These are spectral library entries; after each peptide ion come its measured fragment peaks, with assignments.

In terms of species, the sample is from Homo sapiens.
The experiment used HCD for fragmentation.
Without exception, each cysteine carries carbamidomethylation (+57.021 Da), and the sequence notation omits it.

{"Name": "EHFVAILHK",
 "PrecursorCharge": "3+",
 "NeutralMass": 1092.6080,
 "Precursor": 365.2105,
 "peak_list": [[110.072, 17, "imm. H"], [120.081, 13, "imm. F"], [129.103, 5, "y1-H2O"], [130.087, 5, "y1-NH3"], [147.113, 8, "y1"], [155.118, 4], [156.077, 7], [157.134, 7, "int(AI-CO)"], [166.062, 5], [185.129, 4, "int(AI)"], [187.145, 10], [199.132, 12, "y3++"], [203.122, 4], [215.139, 5], [219.150, 21, "int(FV-CO)"], [221.104, 10], [223.156, 5, "int(LH-CO)"], [234.124, 33], [243.130, 10], [247.145, 15, "int(FV)"], [249.099, 25, "b2-H2O"], [251.151, 44, "int(LH)"], [255.675, 11, "y4++"], [266.162, 17, "y2-H2O"], [267.109, 22, "b2"], [269.163, 6], [284.172, 37, "y2"], [291.194, 6, "y5++"], [322.197, 7, "y8+++"], [343.223, 7], [359.207, 100, "prec-H2O+++"], [360.226, 5], [362.221, 3], [379.246, 8, "y3-H2O"], [396.167, 22, "b3-H2O"], [397.257, 77, "y3"], [402.542, 5], [412.199, 3], [414.179, 27, "b3"], [414.262, 7, "y7++"], [429.891, 3], [432.752, 4], [435.565, 8], [438.248, 3], [455.240, 4, "int(HFVA)"], [467.242, 12], [474.256, 6, "b8++"], [482.792, 4, "y8++"], [485.250, 3, "a4"], [491.270, 3], [495.237, 41, "b4-H2O"], [498.271, 4], [509.292, 3], [510.342, 38, "y4"], [513.248, 27, "b4"], [517.336, 15], [556.289, 3, "a5"], [566.274, 44, "b5-H2O"], [581.380, 26, "y5"], [584.285, 43, "b5"], [679.353, 3, "b6-H2O"], [680.363, 5], [681.376, 3], [697.374, 6, "b6"]]}
ID confidence: 0.99

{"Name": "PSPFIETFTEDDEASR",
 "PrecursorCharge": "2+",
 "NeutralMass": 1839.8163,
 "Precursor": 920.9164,
 "peak_list": [[120.081, 16, "imm. F"], [129.103, 7], [157.098, 14, "a2"], [167.082, 11, "b2-H2O"], [173.129, 6], [175.119, 13, "y1"], [185.093, 18, "b2"], [201.124, 4], [217.135, 55, "int(PF-CO)"], [233.165, 7, "int(FI-CO)"], [243.134, 7, "int(IE)"], [245.129, 84, "int(PF)"], [261.159, 6, "int(FI)"], [262.153, 6, "y2"], [264.136, 10, "b3-H2O"], [282.145, 3, "b3"], [314.150, 6, "int(SPF-H2O)"], [330.218, 9], [332.162, 14, "int(SPF)"], [333.191, 15, "y3"], [358.214, 33, "int(PFI)"], [401.222, 17, "a4"], [429.214, 32, "b4"], [445.244, 3, "int(SPFI)"], [459.261, 6], [462.233, 42, "y4"], [487.258, 31, "int(PFIE)"], [514.305, 14, "a5"], [524.288, 5, "b5-H2O"], [542.300, 16, "b5"], [570.296, 8], [577.261, 38, "y5"], [588.307, 11, "int(PFIET)"], [671.340, 10, "b6"], [692.286, 27, "y6"], [717.368, 7], [736.376, 3], [772.385, 3, "b7"], [777.387, 3], [786.399, 6], [819.871, 18, "y14-H2O++"], [821.323, 22, "y7"], [828.875, 49, "y14++"], [872.395, 6, "y15++"], [878.336, 11], [891.863, 3], [904.371, 7, "y8-H2O"], [911.916, 7, "prec-H2O++"], [912.449, 3], [955.483, 6], [1069.446, 52, "y9"], [1143.549, 3], [1152.488, 7, "y10-H2O"], [1170.497, 87, "y10"], [1280.660, 6], [1281.509, 17], [1283.553, 7], [1299.539, 100, "y11"], [1395.610, 6, "y12-NH3"], [1412.625, 45, "y12"], [1559.693, 10, "y13"], [1560.685, 13, "y13 isotope"], [1656.745, 12, "y14"], [1744.790, 3]]}
ID confidence: 0.99

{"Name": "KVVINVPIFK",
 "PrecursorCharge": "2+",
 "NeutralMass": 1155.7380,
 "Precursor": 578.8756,
 "peak_list": [[110.072, 4], [120.081, 13, "imm. F"], [129.103, 100, "y1-H2O"], [130.087, 8, "y1-NH3"], [136.076, 3], [143.118, 1], [147.113, 13, "y1"], [171.150, 4, "int(VV-CO)"], [175.120, 2], [183.150, 27], [185.166, 4, "int(VI-CO)"], [186.124, 3, "int(NV-CO)"], [193.098, 2], [197.165, 3], [199.145, 3, "int(VV)"], [200.177, 4, "a2"], [210.161, 7, "b2-H2O"], [211.145, 13, "b2-NH3"], [213.161, 3, "int(VI)"], [214.119, 2, "int(NV)"], [228.136, 4, "int(IN)"], [228.171, 12, "b2"], [276.172, 5, "y2-H2O"], [292.203, 1], [294.182, 31, "y2"], [299.245, 4, "a3"], [309.229, 6, "b3-H2O"], [310.212, 5, "b3-NH3"], [327.204, 15, "int(VIN)"], [327.240, 8, "b3"], [355.070, 2], [356.070, 3], [357.069, 2], [358.214, 8, "int(PIF)"], [375.749, 2, "b7++"], [398.278, 4], [412.330, 3, "a4"], [424.259, 3, "int(INVP)"], [426.271, 11, "int(VVIN)"], [440.325, 4, "b4"], [486.311, 3, "y4-H2O"], [504.320, 79, "y4"], [523.325, 3], [525.344, 3], [537.342, 6, "b5-NH3"], [554.368, 3, "b5"], [570.367, 5, "prec-NH3++"], [603.390, 9, "y5"], [625.443, 4, "a6"], [636.412, 6, "b6-NH3"], [653.438, 16, "b6"], [684.412, 3], [700.407, 2, "y6-NH3"], [717.432, 21, "y6"], [750.492, 2, "b7"], [783.479, 2], [830.516, 30, "y7"], [832.534, 3], [841.493, 2], [863.576, 10, "b8"], [929.585, 58, "y8"], [1010.649, 2, "b9"], [1028.655, 19, "y9"], [1038.646, 2]]}
ID confidence: 0.90

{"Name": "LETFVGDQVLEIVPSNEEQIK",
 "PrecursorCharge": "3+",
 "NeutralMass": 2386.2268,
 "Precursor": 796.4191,
 "peak_list": [[113.060, 7], [116.107, 6], [120.081, 24, "imm. F"], [124.081, 7], [129.103, 9, "y1-H2O"], [130.087, 6, "y1-NH3"], [131.070, 10], [133.086, 91], [136.076, 5], [147.113, 13, "y1"], [174.149, 15], [175.097, 6], [175.119, 5], [177.112, 39], [185.092, 10, "int(PS)"], [185.165, 6], [199.181, 6], [201.124, 8], [208.155, 7], [215.139, 16, "a2"], [235.108, 11], [243.134, 26, "b2"], [244.093, 5, "int(DQ)"], [244.166, 6], [245.097, 5], [260.197, 7, "y2"], [283.175, 5], [301.114, 8, "int(GDQ)"], [326.171, 6, "b3-H2O"], [330.182, 15, "int(TFV-H2O)"], [332.109, 11], [348.192, 10, "int(TFV)"], [388.255, 7, "y3"], [400.182, 9, "int(VGDQ)"], [428.178, 10, "int(PSNE)"], [470.262, 7, "int(QVLE)"], [472.736, 21, "y8++"], [474.330, 7], [491.251, 6, "b4"], [517.300, 8, "y4"], [557.221, 9, "int(PSNEE)"], [590.319, 8, "b5"], [642.313, 6], [667.270, 5], [668.252, 6], [685.275, 21, "int(PSNEEQ)"], [747.374, 6], [760.388, 8, "y6"], [779.395, 6], [791.235, 5], [798.358, 15], [847.415, 15, "y7"], [872.411, 6, "b8-H2O"], [890.426, 12, "b8"], [930.529, 6], [944.467, 100, "y8"], [971.483, 8, "b9-H2O"], [989.493, 13, "b9"], [1044.546, 8], [1084.557, 6, "b10-H2O"], [1130.645, 10], [1156.620, 6, "y10"], [1213.609, 5, "b11-H2O"], [1231.620, 7, "b11"]]}
ID confidence: 0.99

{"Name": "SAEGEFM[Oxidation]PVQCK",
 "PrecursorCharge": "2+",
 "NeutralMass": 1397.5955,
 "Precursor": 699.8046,
 "peak_list": [[102.055, 30, "imm. E"], [105.112, 7], [110.071, 14], [120.081, 18, "imm. F"], [124.017, 7], [129.103, 11, "y1-H2O"], [131.082, 59, "a2"], [136.076, 14], [159.077, 70, "b2"], [169.134, 7], [175.119, 8], [185.093, 7], [186.499, 6], [187.073, 7, "int(EG)"], [223.482, 7], [245.423, 6], [262.974, 7], [288.120, 17, "b3"], [295.113, 7, "int(FM[Oxidation])"], [298.103, 11], [307.143, 24, "y2"], [325.188, 12, "int(PVQ)"], [327.455, 7], [331.835, 7], [334.145, 9], [417.195, 12, "y3-H2O"], [418.177, 13, "y3-NH3"], [435.205, 17, "y3"], [438.023, 7], [451.429, 7], [493.163, 6], [575.246, 10], [586.240, 12], [603.237, 9, "b6-H2O"], [603.768, 10], [610.215, 10], [619.745, 10], [631.325, 100, "y5"], [633.299, 10], [652.758, 7], [654.042, 7], [655.271, 7], [656.300, 16, "y11++"], [667.816, 12], [669.281, 7], [689.618, 13], [693.297, 12], [714.373, 16], [773.404, 7], [778.372, 23, "y6"], [793.334, 24], [823.523, 8], [861.440, 14], [925.428, 33, "y7"], [930.914, 7], [1010.195, 7], [1039.691, 8], [1047.516, 14], [1054.499, 11], [1096.549, 7], [1111.492, 40, "y9"], [1176.563, 17], [1240.561, 14], [1316.397, 8]]}
ID confidence: 0.99

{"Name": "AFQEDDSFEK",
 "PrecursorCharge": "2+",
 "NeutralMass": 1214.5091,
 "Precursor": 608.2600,
 "peak_list": [[120.081, 100, "imm. F"], [129.102, 8, "y1-H2O"], [130.086, 8, "y1-NH3"], [147.112, 13, "y1"], [149.044, 4], [165.101, 4], [175.119, 1], [191.117, 92, "a2"], [195.075, 4], [203.067, 1, "int(DS)"], [212.101, 2], [213.086, 6], [219.112, 15, "b2"], [221.084, 9], [222.124, 2], [225.042, 11], [226.042, 2], [235.104, 1], [239.093, 9], [240.097, 9, "int(QE-H2O)"], [240.133, 5], [241.081, 14], [258.108, 6, "int(QE)"], [258.143, 13, "y2-H2O"], [259.107, 2, "int(FE-H2O)"], [276.133, 6, "int(FQ)"], [276.160, 9], [277.117, 2, "int(FE)"], [281.051, 2], [295.101, 2], [299.060, 3], [332.123, 2], [347.170, 2, "b3"], [355.122, 2], [356.110, 5], [411.111, 2], [423.222, 11, "y3"], [447.144, 1], [452.141, 2], [470.151, 7], [471.140, 5], [479.179, 1, "int(DSFE)"], [481.197, 2], [481.695, 5], [490.202, 39, "y8-H2O++"], [510.254, 28, "y4"], [522.144, 2], [540.155, 6], [555.721, 2], [557.183, 2], [558.167, 9], [568.275, 2], [625.281, 23, "y5"], [687.224, 2], [705.245, 2], [740.308, 31, "y6"], [833.298, 7], [851.334, 7, "y7-H2O"], [869.351, 28, "y7"], [962.385, 2], [979.389, 8, "y8-H2O"], [980.385, 34, "y8-NH3"], [997.394, 8], [998.412, 6]]}
ID confidence: 0.99